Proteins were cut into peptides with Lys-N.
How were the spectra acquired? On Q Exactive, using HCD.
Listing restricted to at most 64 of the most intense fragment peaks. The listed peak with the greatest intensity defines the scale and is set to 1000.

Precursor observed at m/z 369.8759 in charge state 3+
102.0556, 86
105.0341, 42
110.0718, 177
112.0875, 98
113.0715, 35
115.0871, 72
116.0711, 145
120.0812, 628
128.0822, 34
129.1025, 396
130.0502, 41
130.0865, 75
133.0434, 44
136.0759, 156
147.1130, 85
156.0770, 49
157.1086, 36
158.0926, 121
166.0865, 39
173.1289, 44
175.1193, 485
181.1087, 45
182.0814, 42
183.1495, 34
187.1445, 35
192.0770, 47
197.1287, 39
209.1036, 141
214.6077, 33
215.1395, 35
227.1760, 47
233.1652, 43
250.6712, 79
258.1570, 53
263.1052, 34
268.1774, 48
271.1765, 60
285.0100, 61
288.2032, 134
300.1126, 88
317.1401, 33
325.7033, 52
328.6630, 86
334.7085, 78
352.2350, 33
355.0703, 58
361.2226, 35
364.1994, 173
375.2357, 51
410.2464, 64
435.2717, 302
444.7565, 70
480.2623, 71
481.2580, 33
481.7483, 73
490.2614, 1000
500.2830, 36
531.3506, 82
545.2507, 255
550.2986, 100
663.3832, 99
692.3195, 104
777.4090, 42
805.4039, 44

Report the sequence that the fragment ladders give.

The precursor appears at m/z 369.8759 with charge 3+; its neutral mass is 1106.606 Da.

Stepping through the y ions from the C-terminus, beginning from water plus a proton (19.018):
y1 175.1193: +156.1015 = R
y2 288.2032: +113.0839 = L/I
y3 435.2717: +147.0685 = F
y4 550.2986: +115.0269 = D
y5 663.3832: +113.0846 = L/I
Beyond the last y ion, up to the whole peptide (MH+): 444.23 = a stretch that the mass alone does not identify

Reading, N- to C-terminus: [444.23]LDFLR (unresolved stretches are given as masses). Any L could be I.

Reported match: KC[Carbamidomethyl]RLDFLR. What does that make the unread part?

KC[Carbamidomethyl]R accounts for the 444.23 gap (calc. 444.227).
Whole peptide: calculated 1106.602 Da, measured 1106.606.

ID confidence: high
Interpreted peaks:
mz,ion
490.2614,y7^2
120.0812,imm F
175.1193,y1
435.2717,y3
545.2507,internal-C[Carbamidomethyl]RLD
364.1994,precursor-NH3^3
288.2032,y2
158.0926,y1-NH3
550.2986,y4
663.3832,y5
112.0875,imm R-NH3
328.6630,b5-NH3^2
481.7483,y7-NH3^2
410.2464,y6^2
271.1765,y2-NH3
133.0434,imm C(cam)
157.1086,y1-H2O
263.1052,internal-DF
214.6077,b3-NH3^2
481.2580,y7-H2O^2
317.1401,internal-C[Carbamidomethyl]R